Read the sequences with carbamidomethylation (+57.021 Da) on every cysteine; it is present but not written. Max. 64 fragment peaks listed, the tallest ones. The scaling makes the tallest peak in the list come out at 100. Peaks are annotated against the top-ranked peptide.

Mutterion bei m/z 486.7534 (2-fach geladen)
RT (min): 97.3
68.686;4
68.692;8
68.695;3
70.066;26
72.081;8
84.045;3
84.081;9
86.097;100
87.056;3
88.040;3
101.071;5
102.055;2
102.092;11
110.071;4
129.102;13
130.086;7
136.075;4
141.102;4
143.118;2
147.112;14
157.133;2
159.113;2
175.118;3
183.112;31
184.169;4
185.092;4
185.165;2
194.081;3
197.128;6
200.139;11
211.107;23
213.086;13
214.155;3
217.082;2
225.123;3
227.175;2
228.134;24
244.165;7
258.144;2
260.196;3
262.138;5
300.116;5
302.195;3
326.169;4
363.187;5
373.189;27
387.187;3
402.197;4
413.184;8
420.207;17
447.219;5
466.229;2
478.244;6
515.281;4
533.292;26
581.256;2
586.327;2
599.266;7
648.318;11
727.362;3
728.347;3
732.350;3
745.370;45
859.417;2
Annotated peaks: Imm-P = 70.066, Imm-K-NH3 = 84.081, Imm-L/I = 86.097, Imm-N = 87.056, Imm-D = 88.040, y1-H2O = 129.102, y1-NH3 = 130.086, y1 = 147.112, internal PD-CO = 185.092, a2 = 200.139, b2-NH3 = 211.107, internal PD = 213.086, internal TD = 217.082, b2 = 228.134, y5-H2O++ = 258.144, y2 = 262.138, internal PDI = 326.169, y3 = 363.187, y7++ = 373.189, internal DIGT = 387.187, y4-H2O = 402.197, y4 = 420.207, y5-H2O = 515.281, y5 = 533.292, internal PDIGTD = 599.266, y6 = 648.318, y7-H2O = 727.362, y7-NH3 = 728.347, y7 = 745.370, y8 = 859.417
Best match: LNPDIGTDK (0.60) or LNPDLGTDK (0.40)
The sequence fits with Ile and with Leu.
Neutral mass: 971.492 Da

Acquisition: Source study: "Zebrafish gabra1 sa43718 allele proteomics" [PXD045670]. Sample species: Danio rerio. The sample: material: whole brain homogenate. Protein cleavage by trypsin. Acquisition was done on Q Exactive.